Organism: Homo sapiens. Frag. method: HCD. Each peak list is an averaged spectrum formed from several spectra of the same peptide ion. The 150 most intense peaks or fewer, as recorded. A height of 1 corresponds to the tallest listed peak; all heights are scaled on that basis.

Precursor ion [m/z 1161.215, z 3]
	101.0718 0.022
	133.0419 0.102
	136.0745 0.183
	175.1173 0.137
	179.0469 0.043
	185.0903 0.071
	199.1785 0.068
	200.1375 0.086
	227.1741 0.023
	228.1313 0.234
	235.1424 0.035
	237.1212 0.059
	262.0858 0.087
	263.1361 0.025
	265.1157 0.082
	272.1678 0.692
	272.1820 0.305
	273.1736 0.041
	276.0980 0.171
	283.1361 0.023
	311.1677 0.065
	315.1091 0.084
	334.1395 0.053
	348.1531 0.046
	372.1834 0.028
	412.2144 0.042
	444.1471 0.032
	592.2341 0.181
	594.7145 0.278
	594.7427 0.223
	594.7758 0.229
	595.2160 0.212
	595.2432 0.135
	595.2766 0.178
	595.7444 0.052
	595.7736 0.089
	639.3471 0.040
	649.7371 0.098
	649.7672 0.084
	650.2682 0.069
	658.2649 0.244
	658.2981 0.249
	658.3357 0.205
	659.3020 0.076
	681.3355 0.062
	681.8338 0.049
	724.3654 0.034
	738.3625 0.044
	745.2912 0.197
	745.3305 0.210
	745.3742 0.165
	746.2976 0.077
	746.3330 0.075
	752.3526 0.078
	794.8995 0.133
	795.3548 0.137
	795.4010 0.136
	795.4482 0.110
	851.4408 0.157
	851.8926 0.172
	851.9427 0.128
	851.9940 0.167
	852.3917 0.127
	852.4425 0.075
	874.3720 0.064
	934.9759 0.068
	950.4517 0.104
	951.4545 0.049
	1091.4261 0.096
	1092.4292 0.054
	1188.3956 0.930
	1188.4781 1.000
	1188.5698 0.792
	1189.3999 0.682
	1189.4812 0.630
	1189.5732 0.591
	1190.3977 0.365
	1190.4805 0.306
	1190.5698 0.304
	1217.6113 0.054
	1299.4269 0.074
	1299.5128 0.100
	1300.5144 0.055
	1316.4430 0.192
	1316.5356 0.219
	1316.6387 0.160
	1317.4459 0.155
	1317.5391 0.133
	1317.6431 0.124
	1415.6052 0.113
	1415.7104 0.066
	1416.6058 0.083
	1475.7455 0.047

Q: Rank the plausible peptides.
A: LLNNC(cam)HPTPGLSGINLTTYVQPGC(cam)ESPC(cam)EPR (prob. 0.99)

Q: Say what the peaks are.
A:
* 101.0718 = imm Q
* 133.0419 = imm C(cam)
* 136.0745 = imm Y
* 175.1173 = y1+
* 199.1785 = a2+
* 227.1741 = b2+
* 283.1361 = internal-QPG
* 315.1091 = internal-PGC(cam)
* 372.1834 = internal-SGIN
* 412.2144 = internal-PGLSG
* 594.7427 = y10++
* 595.2432 = y10++ M+1
* 595.7444 = y10++ M+2
* 649.7672 = y11-H2O++
* 650.2682 = y11-H2O++ M+1
* 658.2981 = y5+
* 659.3020 = y5+ M+1
* 681.3355 = b13++
* 681.8338 = b13++ M+1
* 724.3654 = a6+
* 745.3305 = y6+
* 746.3330 = y6+ M+1
* 752.3526 = b6+
* 794.8995 = b15++
* 795.4010 = b15++ M+1
* 851.4408 = b16++
* 851.9427 = b16++ M+1
* 852.4425 = b16++ M+2
* 874.3720 = y7+
* 950.4517 = b8+
* 951.4545 = b8+ M+1
* 1091.4261 = y9+
* 1092.4292 = y9+ M+1
* 1188.4781 = y10+
* 1189.4812 = y10+ M+1
* 1190.4805 = y10+ M+2
* 1217.6113 = b11+
* 1299.5128 = y11-NH3+
* 1300.5144 = y11-NH3+ M+1
* 1316.5356 = y11+
* 1317.5391 = y11+ M+1
* 1415.6052 = y12+
* 1416.6058 = y12+ M+1